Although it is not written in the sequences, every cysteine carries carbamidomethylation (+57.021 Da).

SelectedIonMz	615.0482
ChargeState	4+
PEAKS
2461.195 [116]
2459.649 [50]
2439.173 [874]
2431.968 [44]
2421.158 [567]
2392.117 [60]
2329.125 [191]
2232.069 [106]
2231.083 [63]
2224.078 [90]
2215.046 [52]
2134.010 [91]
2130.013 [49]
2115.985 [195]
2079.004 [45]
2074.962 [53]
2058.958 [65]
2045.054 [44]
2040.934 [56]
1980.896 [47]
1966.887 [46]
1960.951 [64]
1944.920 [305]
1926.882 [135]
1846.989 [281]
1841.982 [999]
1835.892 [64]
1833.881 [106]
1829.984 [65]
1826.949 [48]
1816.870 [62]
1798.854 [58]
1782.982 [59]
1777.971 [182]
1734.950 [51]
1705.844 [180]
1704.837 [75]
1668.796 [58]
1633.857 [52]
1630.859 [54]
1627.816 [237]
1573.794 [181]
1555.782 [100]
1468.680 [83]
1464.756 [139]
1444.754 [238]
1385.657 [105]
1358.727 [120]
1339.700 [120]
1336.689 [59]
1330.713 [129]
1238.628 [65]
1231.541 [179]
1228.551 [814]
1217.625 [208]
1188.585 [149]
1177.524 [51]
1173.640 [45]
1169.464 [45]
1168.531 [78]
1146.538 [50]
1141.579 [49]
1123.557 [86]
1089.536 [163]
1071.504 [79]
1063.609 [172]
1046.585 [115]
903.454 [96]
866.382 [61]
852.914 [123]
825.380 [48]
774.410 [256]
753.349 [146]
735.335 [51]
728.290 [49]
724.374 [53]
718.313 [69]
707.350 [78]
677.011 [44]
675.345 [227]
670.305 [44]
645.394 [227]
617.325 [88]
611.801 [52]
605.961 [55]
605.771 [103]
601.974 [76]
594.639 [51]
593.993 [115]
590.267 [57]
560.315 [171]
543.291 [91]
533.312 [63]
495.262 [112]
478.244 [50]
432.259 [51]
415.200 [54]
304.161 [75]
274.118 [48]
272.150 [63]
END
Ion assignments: 304.161 y2, 432.259 y3, 560.315 y4, 675.345 y5, 774.410 y6, 903.454 y7, 1089.536 y8, 1217.625 y9, 1330.713 y10, 1444.754 y11, 1573.794 y12, 1704.837 y13, 852.914 y13^2, 1833.881 y14, 2232.069 y18, 2329.125 y19, 753.349 b7, 543.291 y4-17, 272.150 y4-17^2, 1555.782 y12-18, 1816.870 y14-17, 1944.920 y15-17, 2058.958 y16-17, 2115.985 y17-17, 2215.046 y18-17, 478.244 b5-18, 735.335 b7-18, 866.382 b8-18, 415.200 internal-WEV
Candidate: QPVGNQEMENLKWEVDQKER (prob. 99%)
Modified residues: none | Matched intensity: 29% | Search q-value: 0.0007 | Residues whose order the peaks leave open: V3-Q6, E19-R20

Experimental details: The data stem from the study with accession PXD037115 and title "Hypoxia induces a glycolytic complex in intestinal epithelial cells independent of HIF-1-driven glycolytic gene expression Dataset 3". Organism(s): Homo sapiens. Digest: trypsin. Acquisition was done on Q Exactive. Peaks come from MaxQuant's processed lists, in which most multiply charged fragments are given as 1+.